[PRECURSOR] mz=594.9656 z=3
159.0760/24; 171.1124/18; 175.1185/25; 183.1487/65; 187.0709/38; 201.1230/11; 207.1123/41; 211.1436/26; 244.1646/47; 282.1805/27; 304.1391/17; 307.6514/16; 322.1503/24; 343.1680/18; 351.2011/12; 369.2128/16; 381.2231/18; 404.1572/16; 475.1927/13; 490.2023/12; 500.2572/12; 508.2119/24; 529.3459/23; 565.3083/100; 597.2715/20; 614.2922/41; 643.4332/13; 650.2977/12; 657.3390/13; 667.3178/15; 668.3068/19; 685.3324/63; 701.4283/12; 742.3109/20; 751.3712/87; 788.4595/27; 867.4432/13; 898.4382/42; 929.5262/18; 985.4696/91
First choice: PIASMNALSFGEPSHPK
Confidence: 0.99
PTMs: none | Formula: C79H123N21O24S | Theoretical neutral mass: 1781.8771 Da | Mass error: -1.2 ppm | Cleavages seen: 12 of 16 | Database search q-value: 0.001 | From protein: Phosphoribosylformylglycinamidine synthase subunit PurL (purL, Q5LS98) | Protein positions: 123-139 | Stretches of unproven order: P1-I2, G11-E12, P13-S14, P16-K17
Peak assignments:
m/z 159.0760: int. AS
m/z 183.1487: a2
m/z 187.0709: int. GE
m/z 201.1230: int. LS
m/z 211.1436: b2
m/z 244.1646: y2
m/z 282.1805: b3
m/z 304.1391: int. PSH-H2O
m/z 322.1503: int. PSH
m/z 351.2011: b4-H2O
m/z 369.2128: b4
m/z 381.2231: y3
m/z 404.1572: int. ASMN
m/z 500.2572: b5
m/z 565.3083: y5
m/z 597.2715: b6-NH3
m/z 614.2922: b6
m/z 657.3390: a7
m/z 667.3178: b7-H2O
m/z 668.3068: b7-NH3
m/z 685.3324: b7
m/z 751.3712: y7
m/z 867.4432: b9-H2O
m/z 898.4382: y8
m/z 985.4696: y9

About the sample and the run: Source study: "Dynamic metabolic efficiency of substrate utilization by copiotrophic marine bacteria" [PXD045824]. Species listed for the study: Alteromonas macleodii and Ruegeria pomeroyi DSS-3. The peptides come from proteins digested with trypsin. Acquisition was done on Orbitrap Fusion.